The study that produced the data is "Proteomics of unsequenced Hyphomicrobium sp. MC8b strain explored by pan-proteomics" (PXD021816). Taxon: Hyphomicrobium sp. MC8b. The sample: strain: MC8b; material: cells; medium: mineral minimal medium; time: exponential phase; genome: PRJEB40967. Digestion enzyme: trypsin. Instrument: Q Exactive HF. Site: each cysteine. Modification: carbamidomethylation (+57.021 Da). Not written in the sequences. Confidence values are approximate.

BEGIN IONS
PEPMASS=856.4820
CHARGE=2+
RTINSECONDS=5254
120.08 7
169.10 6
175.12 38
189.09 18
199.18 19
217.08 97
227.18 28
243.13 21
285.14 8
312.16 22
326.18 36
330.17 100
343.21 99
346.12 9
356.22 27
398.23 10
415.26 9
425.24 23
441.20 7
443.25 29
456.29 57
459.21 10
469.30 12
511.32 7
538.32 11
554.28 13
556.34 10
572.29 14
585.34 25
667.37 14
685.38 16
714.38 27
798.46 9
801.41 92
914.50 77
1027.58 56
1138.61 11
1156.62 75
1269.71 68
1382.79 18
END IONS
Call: SELLLELLSEEIPAR
ID confidence: near certain
Modified residues: none
Molecular formula: C76H130N18O26
Calculated monoisotopic mass: 1710.9404 Da
Error: +5.3 ppm
Share of listed intensity explained: 95%
Order not fixed by the main ion series: S1-E2, P13-A14
Peak assignments: {"175.12": "y1", "343.21": "y3", "456.29": "y4", "585.34": "y5", "714.38": "y6", "801.41": "y7", "914.50": "y8", "1027.58": "y9", "1156.62": "y10", "1269.71": "y11", "1382.79": "y12", "217.08": "b2", "330.17": "b3", "443.25": "b4", "556.34": "b5", "685.38": "b6", "798.46": "b7", "326.18": "y3-NH3", "1138.61": "y10-H2O", "312.16": "b3-H2O", "425.24": "b4-H2O", "538.32": "b5-H2O", "667.37": "b6-H2O", "189.09": "a2", "415.26": "a4", "169.10": "int(PA)", "199.18": "int(LL-CO)", "227.18": "int(LL)", "243.13": "int(EL)", "346.12": "int(SEE)", "356.22": "int(ELL)", "459.21": "int(LSEE)", "469.30": "int(ELLL)"}